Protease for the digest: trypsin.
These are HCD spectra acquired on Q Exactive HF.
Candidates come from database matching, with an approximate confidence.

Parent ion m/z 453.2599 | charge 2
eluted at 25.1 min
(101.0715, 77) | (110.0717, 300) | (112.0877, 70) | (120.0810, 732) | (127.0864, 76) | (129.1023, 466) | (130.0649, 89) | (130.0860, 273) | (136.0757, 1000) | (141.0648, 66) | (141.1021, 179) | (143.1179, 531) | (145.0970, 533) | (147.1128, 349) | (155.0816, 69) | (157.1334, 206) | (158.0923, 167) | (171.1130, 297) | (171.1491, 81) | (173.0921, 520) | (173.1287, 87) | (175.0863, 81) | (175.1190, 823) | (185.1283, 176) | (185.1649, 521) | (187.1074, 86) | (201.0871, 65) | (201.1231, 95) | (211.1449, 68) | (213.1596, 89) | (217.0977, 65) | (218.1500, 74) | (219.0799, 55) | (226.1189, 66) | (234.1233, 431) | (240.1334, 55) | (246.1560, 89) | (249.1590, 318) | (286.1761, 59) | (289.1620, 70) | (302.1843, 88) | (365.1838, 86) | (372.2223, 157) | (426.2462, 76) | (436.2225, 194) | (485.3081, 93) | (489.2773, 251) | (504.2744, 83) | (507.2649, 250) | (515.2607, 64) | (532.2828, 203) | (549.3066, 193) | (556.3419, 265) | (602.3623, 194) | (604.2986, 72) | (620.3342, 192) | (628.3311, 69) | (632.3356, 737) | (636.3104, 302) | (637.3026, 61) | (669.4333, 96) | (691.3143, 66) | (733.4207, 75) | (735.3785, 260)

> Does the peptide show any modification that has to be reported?
Yes, modified as follows: oxidation on M7.

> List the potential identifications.
TALALAM[Oxidation]AK 0.99

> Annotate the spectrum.
129.1023 is y(1)-H2O; 130.0860 is y(1)-NH3; 145.0970 is a(2); 147.1128 is y(1); 155.0816 is b(2)-H2O; 173.0921 is b(2); 201.1231 is y(2)-NH3; 218.1500 is y(2); 286.1761 is b(3); 365.1838 is y(3); 372.2223 is y(4)-CH4SO; 436.2225 is y(4); 485.3081 is y(5)-CH4SO; 532.2828 is y(5)-NH3; 549.3066 is y(5); 556.3419 is y(6)-CH4SO; 669.4333 is y(7)-CH4SO; 733.4207 is y(7)